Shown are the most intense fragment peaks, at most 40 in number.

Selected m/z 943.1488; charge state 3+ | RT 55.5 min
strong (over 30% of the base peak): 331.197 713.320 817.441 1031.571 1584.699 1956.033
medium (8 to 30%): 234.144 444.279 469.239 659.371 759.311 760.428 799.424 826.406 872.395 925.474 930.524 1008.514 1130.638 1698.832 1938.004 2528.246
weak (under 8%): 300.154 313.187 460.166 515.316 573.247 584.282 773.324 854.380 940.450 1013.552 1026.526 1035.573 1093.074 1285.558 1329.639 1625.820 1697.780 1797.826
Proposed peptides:
1) VAESEQDIPNRDTEIVTLGTGSALPSK, 99%
PTMs: none | Molecular formula: C119H199N33O46 | Backbone bonds with an ion: 13 of 26 | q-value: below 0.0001 | Neutral mass: 2826.425 Da | Order taken from the database: V1-E3, S4-D7, P9-E14, G19-T20, G21-S22, S26-K27
Assignments: 234.144 -> y2, 331.197 -> y3, 444.279 -> y4, 515.316 -> y5, 659.371 -> y7, 817.441 -> y9, 930.524 -> y10, 1031.571 -> y11, 1130.638 -> y12, 1956.033 -> y19, 300.154 -> b3, 759.311 -> b7, 872.395 -> b8, 1584.699 -> b14, 1697.780 -> b15, 313.187 -> y3-H2O, 799.424 -> y9-H2O, 1013.552 -> y11-H2O, 1938.004 -> y19-H2O, 854.380 -> b8-H2O, 940.450 -> b17-H2O^2, 460.166 -> int. SEQD, 713.320 -> int. PNRDTE

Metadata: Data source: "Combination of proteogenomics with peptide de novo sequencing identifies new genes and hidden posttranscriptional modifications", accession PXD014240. The sample was obtained from Sordaria macrospora. Recorded for this sample: strain: R19027 (wild type); genotype: wild type; genome: PRJNA391581; material: mycelium; time: 7 days; medium: BMM liquid medium; method: trypsin digestion, pH 8. Proteins were digested with trypsin.